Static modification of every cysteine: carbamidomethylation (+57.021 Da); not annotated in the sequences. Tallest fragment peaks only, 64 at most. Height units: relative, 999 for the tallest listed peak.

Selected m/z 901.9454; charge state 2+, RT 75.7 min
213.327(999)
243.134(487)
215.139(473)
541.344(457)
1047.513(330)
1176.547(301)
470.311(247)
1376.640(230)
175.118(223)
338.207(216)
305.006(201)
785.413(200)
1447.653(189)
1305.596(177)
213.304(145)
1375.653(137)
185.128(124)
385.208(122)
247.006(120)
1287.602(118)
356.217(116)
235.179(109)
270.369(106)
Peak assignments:
| m/z | ion |
|---|---|
| 175.118 | y1 |
| 470.311 | y4 |
| 541.344 | y5 |
| 785.413 | y7 |
| 1047.513 | y9 |
| 1176.547 | y10 |
| 1305.596 | y11 |
| 1376.640 | y12 |
| 1447.653 | y13 |
| 243.134 | b2 |
| 356.217 | b3 |
| 1287.602 | y11-H2O |
| 338.207 | b3-H2O |
| 215.139 | a2 |
| 185.128 | LA internal |
| 385.208 | LAAQ[Deamidated] internal |
Likeliest peptide: ELLAAQ[Deamidated]EFDEDAPVVR (confident)
Mass error: +1.6 ppm | Bonds covered: 10 of 15 | Protein: Elongation factor Tu (tuf, P9WNN1) | Residues: 158-173 | Protein's organism: Mycobacterium tuberculosis | Order not fixed by the main ion series: E1-L2, F8-D9, E10-D11, P13-V15

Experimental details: Origin (species): Mycobacterium tuberculosis. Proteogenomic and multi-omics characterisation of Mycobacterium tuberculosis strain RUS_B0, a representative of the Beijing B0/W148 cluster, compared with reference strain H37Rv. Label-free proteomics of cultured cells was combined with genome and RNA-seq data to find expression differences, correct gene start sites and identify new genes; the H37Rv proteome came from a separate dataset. Sample conditions: material: cells; medium: Middlebrook 7H9 with OADC; extract: whole-cell lysate, in-gel trypsin digest. The digestion used trypsin. Mass spectrometer used: Q Exactive.